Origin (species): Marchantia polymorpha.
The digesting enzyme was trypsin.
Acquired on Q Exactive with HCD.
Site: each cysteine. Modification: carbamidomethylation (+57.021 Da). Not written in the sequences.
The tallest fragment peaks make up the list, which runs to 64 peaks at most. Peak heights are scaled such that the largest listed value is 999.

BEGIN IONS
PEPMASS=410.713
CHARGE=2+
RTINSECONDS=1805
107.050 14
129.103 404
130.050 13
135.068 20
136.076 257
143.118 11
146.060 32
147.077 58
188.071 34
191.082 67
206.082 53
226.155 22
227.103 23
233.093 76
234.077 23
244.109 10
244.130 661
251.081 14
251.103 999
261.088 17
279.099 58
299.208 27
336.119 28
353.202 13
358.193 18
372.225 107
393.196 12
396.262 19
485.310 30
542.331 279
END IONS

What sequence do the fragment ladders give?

The precursor sits at m/z 410.713 with charge 2+, so the neutral mass is 819.411 Da.

For the y series, read from the C-terminus and start from water plus a proton (19.018):
y1 147.077: +128.059 = Q
y2 244.130: +97.053 = P
y3 372.225: +128.095 = K
y4 485.310: +113.085 = L/I
y5 542.331: +57.021 = G
Last y ion to MH+: 278.09 = a gap, perhaps D + Y, or M + M(+15.99)

With a proton (1.007) as the starting point, the b ladder from the N-terminus reads:
b2 279.099: +278.092 = a gap, perhaps D + Y, or F + M, or M + M(+15.99)
b3 336.119: +57.020 = G

Together the steps give [278.092]GLKPQ, with each open stretch written as its mass. L stands for leucine or isoleucine, which have the same mass.

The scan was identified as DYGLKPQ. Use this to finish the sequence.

The gap of 278.092 is DY, calculated 278.090.
Its calculated mass is 819.413 Da, and the precursor gives 819.411.

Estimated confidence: 0.99
Peak labels: 130.050 y1-NH3; 136.076 immonium Y; 147.077 y1; 226.155 internal KP; 227.103 y2-NH3; 244.130 y2; 251.103 a2; 261.088 b2-H2O; 279.099 b2; 299.208 internal GLK; 336.119 b3; 353.202 y6++; 372.225 y3; 396.262 internal GLKP; 485.310 y4; 542.331 y5